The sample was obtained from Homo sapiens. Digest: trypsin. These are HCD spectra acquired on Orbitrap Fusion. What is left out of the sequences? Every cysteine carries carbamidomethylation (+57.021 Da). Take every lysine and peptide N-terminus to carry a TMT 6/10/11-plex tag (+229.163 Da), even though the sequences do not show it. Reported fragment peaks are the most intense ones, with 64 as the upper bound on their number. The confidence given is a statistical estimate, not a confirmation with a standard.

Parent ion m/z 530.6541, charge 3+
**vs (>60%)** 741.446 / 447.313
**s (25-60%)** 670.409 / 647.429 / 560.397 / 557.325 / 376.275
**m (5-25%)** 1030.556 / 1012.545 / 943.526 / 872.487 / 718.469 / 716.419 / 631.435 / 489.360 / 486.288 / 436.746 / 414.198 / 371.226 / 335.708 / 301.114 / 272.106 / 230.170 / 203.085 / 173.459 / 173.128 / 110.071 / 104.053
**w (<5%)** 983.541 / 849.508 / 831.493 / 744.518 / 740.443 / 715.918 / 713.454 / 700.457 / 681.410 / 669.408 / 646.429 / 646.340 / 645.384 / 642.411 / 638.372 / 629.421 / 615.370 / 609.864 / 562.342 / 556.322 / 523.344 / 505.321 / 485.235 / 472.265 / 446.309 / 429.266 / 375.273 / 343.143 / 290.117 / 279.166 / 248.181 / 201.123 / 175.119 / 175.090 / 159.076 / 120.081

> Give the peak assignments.
376.275	y1 +K
447.313	y2 +A
560.397	y3 +I
647.429	y4 +S
718.469	y5 +A
849.508	y6 +M
429.266	b2 +AQ
486.288	b3 +G
557.325	b4 +A
670.409	b5 +I
741.446	b6 +A
872.487	b7 +M
943.526	b8 +A
1030.556	b9 +S
629.421	y4-H2O
700.457	y5-H2O
831.493	y6-H2O
1012.545	b9-H2O
642.411	a5
713.454	a6
159.076	int. AS
173.128	int. SI-CO
175.090	int. AM-CO
201.123	int. SI
203.085	int. AM
272.106	int. MAS-H2O
290.117	int. MAS
104.053	Imm-M
230.170	cleaved tag

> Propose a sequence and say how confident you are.
AQGAIAMASIAK
ID confidence: 0.99

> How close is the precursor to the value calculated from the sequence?
Calc. m/z 530.6532, error +1.8 ppm.

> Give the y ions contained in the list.
y1, y2, y3, y4, y5 and y6.

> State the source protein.
Proteasome adapter and scaffold protein ECM29 (ECPAS, Q5VYK3), residues 1545 to 1556.